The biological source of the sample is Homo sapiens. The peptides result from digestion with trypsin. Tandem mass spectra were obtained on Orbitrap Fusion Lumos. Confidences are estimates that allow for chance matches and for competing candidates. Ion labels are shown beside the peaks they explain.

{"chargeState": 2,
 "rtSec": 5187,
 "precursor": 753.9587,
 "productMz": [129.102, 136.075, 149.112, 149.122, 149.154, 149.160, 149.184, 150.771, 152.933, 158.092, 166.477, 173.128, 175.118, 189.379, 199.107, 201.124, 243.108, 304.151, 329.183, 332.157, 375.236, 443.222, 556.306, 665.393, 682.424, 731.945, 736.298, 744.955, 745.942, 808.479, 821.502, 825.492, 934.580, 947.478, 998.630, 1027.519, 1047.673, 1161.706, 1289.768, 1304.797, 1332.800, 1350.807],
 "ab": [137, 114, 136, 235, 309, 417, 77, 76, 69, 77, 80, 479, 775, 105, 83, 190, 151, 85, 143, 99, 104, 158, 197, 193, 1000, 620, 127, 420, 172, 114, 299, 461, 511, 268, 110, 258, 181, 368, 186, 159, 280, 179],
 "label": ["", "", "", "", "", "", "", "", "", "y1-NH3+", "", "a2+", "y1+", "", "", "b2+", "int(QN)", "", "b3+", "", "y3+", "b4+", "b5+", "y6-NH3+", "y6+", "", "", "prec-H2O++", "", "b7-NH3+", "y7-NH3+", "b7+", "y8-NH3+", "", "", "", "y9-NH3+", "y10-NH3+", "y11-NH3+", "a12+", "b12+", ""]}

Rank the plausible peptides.
  TVQNLLRPPIISR [very high]

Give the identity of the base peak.
Ion: y6+. m/z: 682.424. Corresponds to the last 6 residues (PPIISR), charge 1+.

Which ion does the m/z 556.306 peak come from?
For m/z 556.306, the assignment is b5+: the first 5 residues (TVQNL), charge 1+.

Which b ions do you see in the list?
b2, b3, b4, b5, b7 and b12.